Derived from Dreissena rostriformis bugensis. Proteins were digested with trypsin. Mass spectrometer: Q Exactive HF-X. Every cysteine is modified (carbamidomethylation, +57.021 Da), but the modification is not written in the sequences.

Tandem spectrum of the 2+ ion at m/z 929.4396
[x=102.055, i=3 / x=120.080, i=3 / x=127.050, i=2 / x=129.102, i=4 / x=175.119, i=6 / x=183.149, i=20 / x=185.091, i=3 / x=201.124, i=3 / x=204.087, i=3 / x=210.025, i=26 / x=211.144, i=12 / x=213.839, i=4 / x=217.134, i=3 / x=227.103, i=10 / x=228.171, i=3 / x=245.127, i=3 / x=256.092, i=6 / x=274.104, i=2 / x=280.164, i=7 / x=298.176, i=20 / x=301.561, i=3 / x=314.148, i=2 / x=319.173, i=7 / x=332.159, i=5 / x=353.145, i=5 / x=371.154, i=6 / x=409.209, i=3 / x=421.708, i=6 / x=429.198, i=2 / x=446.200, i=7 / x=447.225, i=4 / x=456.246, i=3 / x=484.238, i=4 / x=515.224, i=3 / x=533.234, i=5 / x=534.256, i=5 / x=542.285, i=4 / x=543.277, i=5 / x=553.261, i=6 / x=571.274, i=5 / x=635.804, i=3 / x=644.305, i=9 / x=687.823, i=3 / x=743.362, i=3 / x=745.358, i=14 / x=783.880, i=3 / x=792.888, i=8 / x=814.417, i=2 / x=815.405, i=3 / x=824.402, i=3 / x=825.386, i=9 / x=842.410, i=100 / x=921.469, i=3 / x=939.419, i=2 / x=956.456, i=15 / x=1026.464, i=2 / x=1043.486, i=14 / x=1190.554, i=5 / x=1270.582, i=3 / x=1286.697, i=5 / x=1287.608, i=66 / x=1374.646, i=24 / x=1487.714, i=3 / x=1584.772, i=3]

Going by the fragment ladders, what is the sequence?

With a charge of 2+, the precursor at m/z 929.4396 amounts to 1856.865 Da as a neutral molecule.

In the y series, reading runs from the C-terminus and begins at water plus a proton (19.018):
y1 175.119: +156.101 = R
y3 319.173: +144.054 = possibly G + S (order not shown)
y4 447.225: +128.052 = Q
y5 534.256: +87.031 = S
y7 745.358: +211.102 = possibly N + P (order not shown)
y8 842.410: +97.052 = P
y9 956.456: +114.046 = N
y10 1043.486: +87.030 = S
y11 1190.554: +147.068 = F
y12 1287.608: +97.054 = P
y13 1374.646: +87.038 = S
y14 1487.714: +113.068 = L/I
y15 1584.772: +97.058 = P
Last y ion to MH+: 273.10 = possibly C(+57.02) + L/I, or S + W (order not shown)

Stepping through the b ions from the N-terminus, beginning from a proton (1.007):
b? 274.104: +273.097 = possibly C(+57.02) + L/I, or S + W (order not shown)
b? 371.154: +97.050 = P
b? 484.238: +113.084 = L/I
b? 571.274: +87.036 = S
b? 815.405: +244.131 = possibly F + P, or L/I + M (order not shown)

Result: {273.097}PLSPFSNP{211.102}SQ{144.054}R, incomplete where a mass is shown. I and L are not distinguished.

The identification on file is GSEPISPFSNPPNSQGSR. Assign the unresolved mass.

273.097 Da is GSE, whose residues add up to 273.096.
211.102 Da is PN, whose residues add up to 211.096.
144.054 Da is GS, whose residues add up to 144.053.
Calculated mass 1856.865 Da; observed 1856.865 Da.

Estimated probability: 0.99
Matched peaks: 175.12: y1+, 319.17: y3+, 447.23: y4+, 534.26: y5+, 745.36: y7+, 842.41: y8+, 956.46: y9+, 1043.49: y10+, 1190.55: y11+, 1287.61: y12+, 644.31: y12++, 1374.65: y13+, 687.82: y13++, 1487.71: y14+, 1584.77: y15+, 792.89: y15++, 274.10: b3+, 371.15: b4+, 484.24: b5+, 571.27: b6+, 815.41: b8+, 245.13: y2-NH3+, 824.40: y8-H2O+, 825.39: y8-NH3+, 939.42: y9-NH3+, 1026.46: y10-NH3+, 1270.58: y12-NH3+, 635.80: y12-NH3++, 783.88: y15-H2O++, 127.05: b2-H2O+, 256.09: b3-H2O+, 353.15: b4-H2O+, 553.26: b6-H2O+, 456.25: a5+, 543.28: a6+, 183.15: int(PI-CO), 185.09: int(SP), 201.12: int(IS), 211.14: int(PI), 227.10: int(EP), 280.16: int(PIS-H2O), 298.18: int(PIS), 314.15: int(SPF-H2O), 332.16: int(SPF), 446.20: int(PFSN), 102.06: imm E, 120.08: imm F